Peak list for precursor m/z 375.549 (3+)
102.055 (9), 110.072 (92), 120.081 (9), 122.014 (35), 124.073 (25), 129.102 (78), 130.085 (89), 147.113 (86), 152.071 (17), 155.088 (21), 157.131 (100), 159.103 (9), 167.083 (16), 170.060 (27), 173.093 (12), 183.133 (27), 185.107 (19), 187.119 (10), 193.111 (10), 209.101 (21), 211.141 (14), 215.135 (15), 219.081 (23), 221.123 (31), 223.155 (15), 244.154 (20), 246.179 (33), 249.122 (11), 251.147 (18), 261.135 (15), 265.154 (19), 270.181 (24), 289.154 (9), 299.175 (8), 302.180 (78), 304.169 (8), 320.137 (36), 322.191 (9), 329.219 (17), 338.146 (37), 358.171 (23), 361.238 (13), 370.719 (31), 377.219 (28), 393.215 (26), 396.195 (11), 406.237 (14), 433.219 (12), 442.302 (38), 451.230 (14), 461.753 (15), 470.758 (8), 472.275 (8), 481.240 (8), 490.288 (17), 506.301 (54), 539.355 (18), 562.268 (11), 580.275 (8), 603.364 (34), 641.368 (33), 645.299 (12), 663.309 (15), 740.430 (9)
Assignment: AIEAHIETLK
Match confidence: 0.99
Modified residues: none; Chemical formula: C50H85N13O16; Share of listed intensity explained: 41%; Bonds covered: 6 of 9; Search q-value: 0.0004; Order taken from the database: A1-I2, H5-I6, E7-T8
Fragment assignments:
102.055 imm(E)
110.072 imm(H)
129.102 y1-H2O
130.085 y1-NH3
147.113 y1
157.131 a2
320.137 int EAH-H2O
338.146 int EAH
370.719 y6²⁺
406.237 y7²⁺
433.219 b8²⁺
451.230 int IEAH
461.753 y8-H2O²⁺
470.758 y8²⁺
472.275 y4-H2O
481.240 int HIET
490.288 y4
740.430 y6

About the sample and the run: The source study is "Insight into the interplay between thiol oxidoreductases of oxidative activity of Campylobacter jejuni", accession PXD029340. The analysed material came from Campylobacter jejuni subsp. jejuni 81116. Sample details: strain: 81116; genome: CP000814; material: cells; extract: periplasmic proteins (osmotic shock, TCA precipitation); medium: BHI with 5% fetal bovine serum; time: 16-18 h; setting: microaerobic, 37 °C. For digestion, trypsin was used. Instrument: Q Exactive.